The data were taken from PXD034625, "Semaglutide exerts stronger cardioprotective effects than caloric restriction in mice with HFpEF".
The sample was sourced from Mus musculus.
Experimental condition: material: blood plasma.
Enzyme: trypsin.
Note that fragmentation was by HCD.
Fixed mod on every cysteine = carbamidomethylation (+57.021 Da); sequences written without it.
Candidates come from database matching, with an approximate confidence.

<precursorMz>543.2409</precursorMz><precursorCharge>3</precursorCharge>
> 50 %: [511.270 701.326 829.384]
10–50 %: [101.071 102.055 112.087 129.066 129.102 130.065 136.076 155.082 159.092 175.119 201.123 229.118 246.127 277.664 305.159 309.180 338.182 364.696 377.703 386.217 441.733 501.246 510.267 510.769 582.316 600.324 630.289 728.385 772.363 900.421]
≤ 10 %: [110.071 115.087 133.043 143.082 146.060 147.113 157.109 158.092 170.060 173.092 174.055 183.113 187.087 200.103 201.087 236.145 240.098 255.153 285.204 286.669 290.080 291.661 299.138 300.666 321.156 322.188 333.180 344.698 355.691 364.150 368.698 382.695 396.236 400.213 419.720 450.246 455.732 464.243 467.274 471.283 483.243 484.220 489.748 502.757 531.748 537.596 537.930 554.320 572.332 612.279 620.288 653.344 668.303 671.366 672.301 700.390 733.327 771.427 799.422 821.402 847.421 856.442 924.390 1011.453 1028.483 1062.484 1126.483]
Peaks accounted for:
147.113	y(1)
672.301	y(6)
924.390	y(8)
1126.483	y(10)
620.288	y(11)++
229.118	b(2)
129.102	y(1)-H2O
1062.484	y(10)-CH4SO
484.220	b(4)-H2O
201.123	a(2)
102.055	imm. E
110.071	imm. H
133.043	imm. C(cam)
136.076	imm. Y
Top hit: VECLTTDHYTGGM(ox)K
Match probability: 65%
Measured neutral mass: 1626.701 Da